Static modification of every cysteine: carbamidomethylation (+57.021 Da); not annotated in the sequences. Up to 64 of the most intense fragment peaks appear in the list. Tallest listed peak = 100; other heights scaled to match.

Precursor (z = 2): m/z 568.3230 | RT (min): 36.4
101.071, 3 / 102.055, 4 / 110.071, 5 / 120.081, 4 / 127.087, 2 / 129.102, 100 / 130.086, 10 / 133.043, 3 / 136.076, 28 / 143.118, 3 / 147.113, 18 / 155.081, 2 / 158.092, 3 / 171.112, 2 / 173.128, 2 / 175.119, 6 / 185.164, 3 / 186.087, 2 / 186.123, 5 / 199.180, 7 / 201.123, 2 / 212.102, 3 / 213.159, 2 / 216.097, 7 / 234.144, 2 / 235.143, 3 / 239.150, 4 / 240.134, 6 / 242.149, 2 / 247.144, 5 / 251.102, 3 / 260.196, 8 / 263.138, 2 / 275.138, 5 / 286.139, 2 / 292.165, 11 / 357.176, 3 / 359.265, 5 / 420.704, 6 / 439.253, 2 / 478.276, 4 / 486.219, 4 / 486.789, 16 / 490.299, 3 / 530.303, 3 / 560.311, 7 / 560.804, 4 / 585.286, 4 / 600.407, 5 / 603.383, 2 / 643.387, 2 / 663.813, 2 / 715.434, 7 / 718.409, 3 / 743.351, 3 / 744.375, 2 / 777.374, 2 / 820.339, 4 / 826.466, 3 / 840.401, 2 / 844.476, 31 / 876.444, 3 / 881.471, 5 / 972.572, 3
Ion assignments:
147.11	y_1 +K
260.20	y_2 +L
359.27	y_3 +V
600.41	y_5 +LQ
715.43	y_6 +D
844.48	y_7 +E
972.57	y_8 +K
486.79	y_8++
292.17	b_2 +YK
777.37	b_6
876.44	b_7 +V
129.10	y_1-H2O
130.09	y_1-NH3
826.47	y_7-H2O
478.28	y_8-NH3++
275.14	b_2-NH3
357.18	DLQ internal
486.22	EDLQ internal
101.07	imm. Q
102.06	imm. E
136.08	imm. Y
Candidate sequences: {"YKEDLQVLK": "secure"}
Modified residues: none; Molecular formula: C52H86N12O16; Calculated monoisotopic mass: 1134.6285 Da; Error: +2.6 ppm; Matched intensity: 65%; Bond coverage: 7 of 8; Protein match: Nebulin (NEB, P20929); Location: 6792-6800; Protein's organism: Homo sapiens; Observed mass: 1134.631 Da; Stretches of unproven order: L5-Q6

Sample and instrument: Species of origin: Homo sapiens. Recorded for this sample: method: strong cation exchange fractionation; extract: strong cation exchange peptide fraction; fraction: SCX fraction 5. Peptides were generated by digestion with trypsin. Ions fragmented via HCD.